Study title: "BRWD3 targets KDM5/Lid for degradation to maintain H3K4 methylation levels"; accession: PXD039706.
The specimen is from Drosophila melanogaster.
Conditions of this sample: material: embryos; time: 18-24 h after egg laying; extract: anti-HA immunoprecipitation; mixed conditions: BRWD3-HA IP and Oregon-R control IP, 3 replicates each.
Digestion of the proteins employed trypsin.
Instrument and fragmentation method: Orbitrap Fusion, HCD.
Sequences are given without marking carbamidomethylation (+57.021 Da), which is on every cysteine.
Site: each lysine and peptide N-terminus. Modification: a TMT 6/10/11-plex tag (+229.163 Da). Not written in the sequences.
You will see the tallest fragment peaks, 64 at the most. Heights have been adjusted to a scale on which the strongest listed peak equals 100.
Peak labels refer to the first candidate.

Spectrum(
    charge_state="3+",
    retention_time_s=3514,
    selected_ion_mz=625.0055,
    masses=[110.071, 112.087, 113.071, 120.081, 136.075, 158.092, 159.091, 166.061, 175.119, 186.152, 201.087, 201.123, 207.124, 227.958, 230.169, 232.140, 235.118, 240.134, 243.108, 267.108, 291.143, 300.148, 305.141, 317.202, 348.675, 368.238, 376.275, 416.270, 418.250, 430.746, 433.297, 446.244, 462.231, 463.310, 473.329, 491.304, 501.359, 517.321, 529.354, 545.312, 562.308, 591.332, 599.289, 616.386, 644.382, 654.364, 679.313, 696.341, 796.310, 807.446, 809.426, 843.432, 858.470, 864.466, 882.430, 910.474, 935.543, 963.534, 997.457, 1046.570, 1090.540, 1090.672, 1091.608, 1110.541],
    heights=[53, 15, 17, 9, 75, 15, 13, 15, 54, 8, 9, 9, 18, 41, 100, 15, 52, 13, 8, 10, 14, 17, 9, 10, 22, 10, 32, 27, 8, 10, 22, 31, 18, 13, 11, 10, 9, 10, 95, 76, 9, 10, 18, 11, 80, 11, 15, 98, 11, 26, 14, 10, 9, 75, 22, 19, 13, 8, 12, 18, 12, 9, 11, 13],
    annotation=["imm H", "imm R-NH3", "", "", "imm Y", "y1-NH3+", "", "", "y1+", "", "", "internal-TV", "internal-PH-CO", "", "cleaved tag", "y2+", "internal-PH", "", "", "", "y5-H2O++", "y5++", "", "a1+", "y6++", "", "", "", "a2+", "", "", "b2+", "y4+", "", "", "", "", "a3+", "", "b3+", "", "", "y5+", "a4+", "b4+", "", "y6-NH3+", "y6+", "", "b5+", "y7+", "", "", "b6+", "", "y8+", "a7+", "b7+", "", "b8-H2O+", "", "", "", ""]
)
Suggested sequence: DTVVYGVTIPHTEGR (99%)
Mods: only the fixed ones | Chemical formula: C80[13C]4H134N21[15N]O26 | Error: +0.1 ppm | Bonds covered: 12 of 14 | Protein: long-chain-fatty-acid--CoA ligase (Fatp1, E1JHE4) | Taxon: Drosophila melanogaster | Order not shown by the fragments: D1-T2, T12-E13